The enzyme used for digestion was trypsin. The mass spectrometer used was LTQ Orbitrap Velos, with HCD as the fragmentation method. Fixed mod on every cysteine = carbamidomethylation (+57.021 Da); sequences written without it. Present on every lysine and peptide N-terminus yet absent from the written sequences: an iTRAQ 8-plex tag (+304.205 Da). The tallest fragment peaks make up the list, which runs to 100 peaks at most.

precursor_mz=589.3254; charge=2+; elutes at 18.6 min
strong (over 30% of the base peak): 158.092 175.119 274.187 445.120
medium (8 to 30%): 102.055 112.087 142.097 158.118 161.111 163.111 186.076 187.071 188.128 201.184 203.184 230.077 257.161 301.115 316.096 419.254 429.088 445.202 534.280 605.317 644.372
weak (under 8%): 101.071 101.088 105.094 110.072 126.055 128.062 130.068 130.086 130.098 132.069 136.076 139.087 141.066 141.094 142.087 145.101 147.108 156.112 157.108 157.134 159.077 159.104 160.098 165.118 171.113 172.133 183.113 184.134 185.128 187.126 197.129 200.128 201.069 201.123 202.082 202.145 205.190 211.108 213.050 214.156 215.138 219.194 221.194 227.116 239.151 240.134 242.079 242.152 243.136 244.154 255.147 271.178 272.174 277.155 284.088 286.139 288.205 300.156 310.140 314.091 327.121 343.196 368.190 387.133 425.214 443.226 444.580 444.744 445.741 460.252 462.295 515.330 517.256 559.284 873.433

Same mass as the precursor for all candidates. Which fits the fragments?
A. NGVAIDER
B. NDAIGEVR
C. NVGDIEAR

Result: B, NDAIGEVR. Matched b and y ions: 2 for A, 7 for B and 2 for C.

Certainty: 99%
Interpreted peaks:
y1 175.119
y2 274.187
y1-NH3 158.092
b2 534.280
y2-NH3 257.161
b3 605.317
y6 644.372
b1 419.254
Imm-E 102.055
Imm-R-NH3 112.087
internal DAI 300.156
y1-H2O 157.108
y4 460.252
internal GEV 286.139
b2-NH3 517.256
internal AIG 242.152
y4-NH3 443.226